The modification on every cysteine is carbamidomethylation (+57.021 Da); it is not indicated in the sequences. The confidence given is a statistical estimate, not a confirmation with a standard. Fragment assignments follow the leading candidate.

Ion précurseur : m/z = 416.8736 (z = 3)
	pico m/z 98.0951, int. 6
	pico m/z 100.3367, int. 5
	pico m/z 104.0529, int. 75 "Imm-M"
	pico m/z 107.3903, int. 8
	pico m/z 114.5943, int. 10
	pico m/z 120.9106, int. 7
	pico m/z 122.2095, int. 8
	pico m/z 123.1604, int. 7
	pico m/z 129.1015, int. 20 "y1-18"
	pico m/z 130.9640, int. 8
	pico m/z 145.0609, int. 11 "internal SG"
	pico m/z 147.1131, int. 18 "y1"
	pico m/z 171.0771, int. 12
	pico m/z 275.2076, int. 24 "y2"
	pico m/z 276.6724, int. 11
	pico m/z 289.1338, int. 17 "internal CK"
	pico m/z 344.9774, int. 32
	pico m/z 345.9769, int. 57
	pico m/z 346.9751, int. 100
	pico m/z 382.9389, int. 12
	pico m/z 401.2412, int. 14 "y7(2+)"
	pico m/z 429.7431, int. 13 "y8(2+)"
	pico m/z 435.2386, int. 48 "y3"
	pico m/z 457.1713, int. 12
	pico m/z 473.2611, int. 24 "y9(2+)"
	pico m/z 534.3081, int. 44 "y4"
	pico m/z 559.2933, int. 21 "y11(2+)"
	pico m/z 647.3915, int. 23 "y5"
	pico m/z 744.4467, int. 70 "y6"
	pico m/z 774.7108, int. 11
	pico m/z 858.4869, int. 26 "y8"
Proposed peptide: MGDSGGPLVCKK
Confidence: 99%
Modifications: only the fixed ones
Formula: C51H89N15O17S2
Calculated mass: 1247.6002 Da
Bond coverage: 10 of 11
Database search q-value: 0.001
Observed mass: 1247.599 Da

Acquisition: The enzyme used for digestion was trypsin. The fragments were produced by HCD.